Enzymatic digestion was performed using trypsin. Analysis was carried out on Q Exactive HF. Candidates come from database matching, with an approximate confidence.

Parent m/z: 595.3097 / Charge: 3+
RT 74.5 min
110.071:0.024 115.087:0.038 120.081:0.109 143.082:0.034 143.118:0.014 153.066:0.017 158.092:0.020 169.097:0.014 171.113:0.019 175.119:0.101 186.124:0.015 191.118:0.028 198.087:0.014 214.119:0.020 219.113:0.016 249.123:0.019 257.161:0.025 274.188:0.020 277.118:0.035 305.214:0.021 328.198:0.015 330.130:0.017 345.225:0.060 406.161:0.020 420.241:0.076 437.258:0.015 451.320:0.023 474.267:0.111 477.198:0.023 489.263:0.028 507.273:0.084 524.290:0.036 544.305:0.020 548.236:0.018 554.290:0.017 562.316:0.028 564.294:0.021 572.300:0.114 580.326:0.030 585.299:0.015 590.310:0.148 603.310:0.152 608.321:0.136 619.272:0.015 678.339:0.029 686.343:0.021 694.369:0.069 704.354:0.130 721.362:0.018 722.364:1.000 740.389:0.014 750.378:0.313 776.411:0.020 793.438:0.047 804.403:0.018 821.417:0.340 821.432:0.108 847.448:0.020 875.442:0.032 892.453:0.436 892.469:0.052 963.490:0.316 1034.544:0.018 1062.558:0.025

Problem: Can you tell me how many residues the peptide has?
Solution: It contains 14 residues.

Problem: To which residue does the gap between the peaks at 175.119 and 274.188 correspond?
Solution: Observed difference: 99.069. Matching residue: valine (V). Residue mass: 99.068.

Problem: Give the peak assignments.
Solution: 175.119: y1+, 274.188: y2+, 345.225: y3+, 474.267: y4+, 603.310: y5+, 750.378: y6+, 821.417: y7+, 892.453: y8+, 1062.558: y10+, 420.241: b1+, 507.273: b2+, 608.321: b3+, 722.364: b4+, 821.432: b5+, 892.469: b6+, 1034.544: b8+, 158.092: y1-NH3+, 257.161: y2-NH3+, 328.198: y3-NH3+, 585.299: y5-H2O+, 489.263: b2-H2O+, 590.310: b3-H2O+, 704.354: b4-H2O+, 804.403: b5-NH3+, 875.442: b6-NH3+, 580.326: a3+, 694.369: a4+, 793.438: a5+, 115.087: internal-AA-CO, 143.082: internal-AA, 143.118: internal-VA-CO, 171.113: internal-VA, 186.124: internal-NV-CO, 191.118: internal-AF-CO, 214.119: internal-NV, 219.113: internal-AF, 249.123: internal-FE-CO, 277.118: internal-FE, 330.130: internal-EEA, 406.161: internal-FEE, 477.198: internal-AFEE, 120.081: imm. F, 305.214: whole tag

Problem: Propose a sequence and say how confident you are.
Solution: [+304.2071]-DSTNVAAAFEEAVR 0.99

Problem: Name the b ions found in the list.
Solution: b1, b2, b3, b4, b5, b6 and b8.

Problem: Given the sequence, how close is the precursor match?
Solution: The m/z calculates to 595.3097, so the error is 0.0 ppm.

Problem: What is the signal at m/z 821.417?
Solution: You are looking at y7+ at m/z 821.417, which corresponds to the last 7 residues (AFEEAVR), charge 1+.